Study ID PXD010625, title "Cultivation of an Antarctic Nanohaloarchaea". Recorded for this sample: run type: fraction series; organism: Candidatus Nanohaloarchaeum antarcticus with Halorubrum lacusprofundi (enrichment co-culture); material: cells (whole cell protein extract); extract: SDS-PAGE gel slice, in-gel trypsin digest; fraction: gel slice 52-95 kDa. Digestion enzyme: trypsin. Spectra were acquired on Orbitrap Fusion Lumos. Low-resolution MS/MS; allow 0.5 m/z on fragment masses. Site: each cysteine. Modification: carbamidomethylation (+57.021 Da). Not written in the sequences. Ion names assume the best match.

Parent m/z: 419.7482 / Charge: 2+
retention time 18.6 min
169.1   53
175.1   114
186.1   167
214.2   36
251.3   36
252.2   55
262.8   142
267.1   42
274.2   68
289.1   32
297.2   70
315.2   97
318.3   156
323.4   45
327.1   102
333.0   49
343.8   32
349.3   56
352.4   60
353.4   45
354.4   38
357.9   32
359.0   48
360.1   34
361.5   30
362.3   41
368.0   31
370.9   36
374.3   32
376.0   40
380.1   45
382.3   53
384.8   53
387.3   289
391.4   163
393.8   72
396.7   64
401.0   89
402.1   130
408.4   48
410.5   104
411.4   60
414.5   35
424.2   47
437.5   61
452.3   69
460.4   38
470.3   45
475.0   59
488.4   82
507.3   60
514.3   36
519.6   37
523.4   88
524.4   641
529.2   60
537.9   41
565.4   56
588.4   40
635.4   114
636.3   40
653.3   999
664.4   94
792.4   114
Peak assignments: 175.1: y1 +R; 274.2: y2 +V; 387.3: y3 +I; 524.4: y4 +H; 262.8: y4++; 653.3: y5 +E; 327.1: y5++; 391.4: y6++ +K; 186.1: b2 +GK; 315.2: b3 +E; 452.3: b4 +H; 565.4: b5 +I; 664.4: b6 +V; 507.3: y4-NH3; 635.4: y5-H2O; 318.3: y5-H2O++; 169.1: b2-NH3; 297.2: b3-H2O; 424.2: a4
Call: GKEHIVR
Assignment confidence: secure, 99%
Competing matches: none in contention
Monoisotopic mass: 837.4821 Da
Share of listed intensity explained: 60%
Cleavages seen: 6 of 6
Precursor neutral mass: 837.482 Da